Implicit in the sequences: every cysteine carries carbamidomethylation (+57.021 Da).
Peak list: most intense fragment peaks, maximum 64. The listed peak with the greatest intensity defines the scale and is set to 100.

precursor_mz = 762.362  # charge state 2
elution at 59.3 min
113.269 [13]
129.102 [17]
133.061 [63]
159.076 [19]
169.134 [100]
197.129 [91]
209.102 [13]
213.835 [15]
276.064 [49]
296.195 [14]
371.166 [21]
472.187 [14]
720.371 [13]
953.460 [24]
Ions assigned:
276.064	b2
953.460	y10
371.166	y4
472.187	b4
296.195	internal PVV
Sequence: DCPVVPIETAAHAGS
Confidence: 0.90
PTMs: only the fixed ones; Monoisotopic mass: 1522.7086 Da; Matched intensity: 26%; Cleavages seen: 4 of 14; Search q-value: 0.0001; Residues the ladder does not order: D1-C2, P3-V4, P6-A11, H12-S15

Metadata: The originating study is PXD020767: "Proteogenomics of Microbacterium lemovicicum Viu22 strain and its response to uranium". The sample material stems from Microbacterium sp. LEw-1055. Sample conditions: strain: Viu22. Enzyme used for proteolysis: trypsin. The data come from Q Exactive HF.